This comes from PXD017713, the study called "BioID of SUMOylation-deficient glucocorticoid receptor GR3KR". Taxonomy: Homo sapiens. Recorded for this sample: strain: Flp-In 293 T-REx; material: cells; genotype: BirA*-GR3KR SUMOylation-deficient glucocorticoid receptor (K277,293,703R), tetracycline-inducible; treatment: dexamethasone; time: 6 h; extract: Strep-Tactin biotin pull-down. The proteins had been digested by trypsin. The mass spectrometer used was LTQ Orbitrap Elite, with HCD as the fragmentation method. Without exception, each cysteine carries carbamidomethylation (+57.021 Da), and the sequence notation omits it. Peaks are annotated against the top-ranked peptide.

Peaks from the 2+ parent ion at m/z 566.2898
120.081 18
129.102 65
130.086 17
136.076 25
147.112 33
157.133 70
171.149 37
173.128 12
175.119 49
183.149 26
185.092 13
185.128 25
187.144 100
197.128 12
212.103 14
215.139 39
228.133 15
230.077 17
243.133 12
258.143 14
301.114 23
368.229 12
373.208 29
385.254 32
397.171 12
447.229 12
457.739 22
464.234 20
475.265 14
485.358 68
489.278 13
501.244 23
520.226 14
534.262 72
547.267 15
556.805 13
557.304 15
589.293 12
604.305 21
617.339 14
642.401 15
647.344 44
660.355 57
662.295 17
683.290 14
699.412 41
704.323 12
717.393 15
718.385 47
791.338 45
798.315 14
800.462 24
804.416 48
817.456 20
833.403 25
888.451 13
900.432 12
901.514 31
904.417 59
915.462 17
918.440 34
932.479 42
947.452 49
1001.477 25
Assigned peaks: 175.12 (y_1 +R) | 447.23 (y_4 +QSG) | 534.26 (y_5 +S) | 647.34 (y_6 +I) | 718.39 (y_7 +A) | 833.40 (y_8 +D) | 947.45 (y_9 +N) | 185.13 (b_2 +AI) | 900.43 (b_9) | 397.17 (b_4-NH3) | 157.13 (a_2) | 301.11 (int(NDA))
Suggested sequence: AINDAISQSGR (99%)
Modified residues: none | Error: -2.6 ppm | Bond coverage: 8 of 10 | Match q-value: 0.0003 | From protein: Zinc finger protein 507 (ZNF507, Q8TCN5) | Protein's organism: Homo sapiens | Neutral mass: 1130.565 Da | Residues the ladder does not order: A1-I2, Q8-S9